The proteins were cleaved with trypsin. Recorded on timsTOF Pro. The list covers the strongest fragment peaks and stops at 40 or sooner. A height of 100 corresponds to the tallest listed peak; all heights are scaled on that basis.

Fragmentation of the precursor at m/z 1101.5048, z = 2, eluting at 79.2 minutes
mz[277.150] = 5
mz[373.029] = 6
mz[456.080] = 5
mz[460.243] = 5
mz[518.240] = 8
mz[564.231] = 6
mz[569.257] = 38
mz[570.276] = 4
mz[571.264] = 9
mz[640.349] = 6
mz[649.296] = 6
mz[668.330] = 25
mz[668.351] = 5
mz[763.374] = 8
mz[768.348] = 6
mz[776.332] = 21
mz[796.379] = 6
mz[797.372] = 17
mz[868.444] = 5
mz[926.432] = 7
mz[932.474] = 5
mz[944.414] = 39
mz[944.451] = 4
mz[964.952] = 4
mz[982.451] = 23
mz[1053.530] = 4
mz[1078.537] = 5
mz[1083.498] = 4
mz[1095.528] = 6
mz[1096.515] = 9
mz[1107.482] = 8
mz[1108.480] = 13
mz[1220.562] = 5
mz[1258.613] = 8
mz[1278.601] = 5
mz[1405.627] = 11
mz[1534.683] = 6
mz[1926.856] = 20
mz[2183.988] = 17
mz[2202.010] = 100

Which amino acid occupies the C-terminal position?
Glutamine, i.e. Q.

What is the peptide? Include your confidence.
YIYEVEQGLYPAEEHSFQ - 99%

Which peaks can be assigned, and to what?
b2 = 277.150; y4 = 518.240; b4 = 569.257; b5 = 668.330; y6 = 776.332; b6 = 797.372; y8 = 944.414; b8 = 982.451; b9 = 1095.528; y9 = 1107.482; y10 = 1220.562; b10 = 1258.613; y12 = 1405.627; y13 = 1534.683; prec = 2202.010

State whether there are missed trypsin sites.
No, none.

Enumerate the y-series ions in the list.
y4, y6, y8, y9, y10, y12 and y13.